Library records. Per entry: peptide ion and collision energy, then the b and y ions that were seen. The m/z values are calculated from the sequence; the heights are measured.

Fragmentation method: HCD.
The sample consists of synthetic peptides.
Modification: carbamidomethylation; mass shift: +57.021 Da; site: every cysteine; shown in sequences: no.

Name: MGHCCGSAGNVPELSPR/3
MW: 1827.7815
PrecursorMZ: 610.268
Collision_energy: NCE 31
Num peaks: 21
175.12 10 y1
272.17 20 y2
326.13 20 b3
349.70 340 y6²⁺
359.20 30 y3
431.14 30 b8²⁺
459.65 30 b9²⁺
472.29 160 y4
486.16 30 b4
516.68 150 b10²⁺
566.21 110 b11²⁺
601.33 110 y5
698.38 999 y6
703.21 20 b6
790.24 40 b7
797.45 30 y7
861.28 50 b8
918.30 70 b9
968.52 10 y9
1032.34 250 b10
1131.41 80 b11

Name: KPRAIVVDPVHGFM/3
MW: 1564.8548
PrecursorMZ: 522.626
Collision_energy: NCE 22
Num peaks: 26
150.06 200 y1
283.69 70 b5²⁺
297.13 70 y2
333.23 519 b6²⁺
344.17 220 y6²⁺
354.15 60 y3
382.76 639 b7²⁺
401.68 140 y7²⁺
440.27 999 b8²⁺
451.22 150 y8²⁺
488.80 50 b9²⁺
491.21 120 y4
500.75 20 y9²⁺
566.38 70 b5
590.28 20 y5
606.86 260 b11²⁺
635.37 150 b12²⁺
665.45 210 b6
687.33 529 y6
708.91 190 b13²⁺
719.39 320 y13²⁺
764.51 50 b7
802.36 380 y7
879.54 60 b8
901.42 170 y8
1000.49 10 y9

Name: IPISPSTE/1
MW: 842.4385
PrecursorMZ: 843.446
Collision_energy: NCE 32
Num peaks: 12
148.06 40 y1
211.14 350 b2
249.11 210 y2
324.23 90 b3
336.14 100 y3
411.26 420 b4
433.19 999 y4
508.31 20 b5
520.22 569 y5
595.34 50 b6
696.39 20 b7
730.36 330 y7

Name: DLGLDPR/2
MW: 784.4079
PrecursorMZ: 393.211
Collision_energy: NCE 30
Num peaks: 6
175.12 50 y1
229.12 90 b2
272.17 999 y2
286.14 60 b3
387.20 10 y3
557.30 230 y5

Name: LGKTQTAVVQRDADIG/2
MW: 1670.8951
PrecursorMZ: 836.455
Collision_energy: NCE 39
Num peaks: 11
171.11 280 b2
299.21 290 b3
400.26 519 b4
646.32 220 y6
774.37 330 y7
873.44 759 y8
972.51 549 y9
1043.55 819 y10
1144.60 999 y11
1272.65 509 y12
1373.70 859 y13

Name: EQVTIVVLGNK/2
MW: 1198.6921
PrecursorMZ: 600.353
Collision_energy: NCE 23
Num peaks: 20
147.11 60 y1
258.11 390 b2
261.16 30 y2
318.18 280 y3
357.18 160 b3
422.27 50 y8²⁺
431.26 320 y4
458.22 40 b4
471.80 80 y9²⁺
530.33 420 y5
535.83 20 y10²⁺
571.31 40 b5
629.40 999 y6
670.38 30 b6
742.48 450 y7
769.45 20 b7
843.53 959 y8
882.53 20 b8
939.55 10 b9
942.60 559 y9

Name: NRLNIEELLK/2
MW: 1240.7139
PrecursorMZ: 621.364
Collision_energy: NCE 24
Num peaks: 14
147.11 480 y1
260.20 330 y2
370.71 60 b6²⁺
373.28 200 y3
435.23 200 b7²⁺
491.77 280 b8²⁺
502.32 210 y4
611.36 60 b5
631.37 60 y5
740.40 260 b6
869.45 609 b7
971.58 110 y8
982.53 699 b8
1095.62 999 b9

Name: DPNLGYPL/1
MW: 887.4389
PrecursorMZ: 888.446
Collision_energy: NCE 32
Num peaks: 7
213.09 150 b2
229.15 719 y2
327.13 500 b3
392.22 140 y3
440.21 320 b4
497.24 999 b5
660.30 619 b6

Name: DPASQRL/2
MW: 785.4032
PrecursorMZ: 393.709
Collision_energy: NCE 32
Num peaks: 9
132.10 30 y1
213.09 210 b2
284.12 70 b3
288.20 50 y2
336.20 170 y6²⁺
416.26 120 y3
503.29 709 y4
574.33 999 y5
671.38 50 y6